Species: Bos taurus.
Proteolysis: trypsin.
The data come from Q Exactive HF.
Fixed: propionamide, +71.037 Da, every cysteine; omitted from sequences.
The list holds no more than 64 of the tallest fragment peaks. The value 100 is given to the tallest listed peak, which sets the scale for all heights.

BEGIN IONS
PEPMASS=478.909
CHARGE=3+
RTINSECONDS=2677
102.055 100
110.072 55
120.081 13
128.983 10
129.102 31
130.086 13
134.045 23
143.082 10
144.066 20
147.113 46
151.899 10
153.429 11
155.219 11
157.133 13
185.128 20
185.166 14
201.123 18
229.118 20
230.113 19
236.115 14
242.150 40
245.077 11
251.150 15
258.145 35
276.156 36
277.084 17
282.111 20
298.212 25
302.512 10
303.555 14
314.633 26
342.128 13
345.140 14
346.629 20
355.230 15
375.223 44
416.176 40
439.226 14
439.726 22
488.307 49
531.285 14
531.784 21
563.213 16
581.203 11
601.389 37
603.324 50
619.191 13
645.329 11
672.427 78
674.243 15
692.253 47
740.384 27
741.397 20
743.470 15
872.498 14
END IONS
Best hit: TQDAM(+15.99)EAALLVEK
Certainty: 99%
Mods: oxidation on M5
Theoretical neutral mass: 1433.7072 Da
Explained intensity: 50%
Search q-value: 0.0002
Residues the ladder does not order: T1-Q2
Peaks accounted for: 147.113 (y1), 276.156 (y2), 375.223 (y3), 488.307 (y4), 601.389 (y5), 672.427 (y6), 743.470 (y7), 872.498 (y8), 230.113 (b2), 345.140 (b3), 416.176 (b4), 563.213 (b5), 692.253 (b6), 129.102 (y1-H2O), 130.086 (y1-NH3), 258.145 (y2-H2O), 674.243 (b6-H2O), 298.212 (ALL internal), 102.055 (imm E)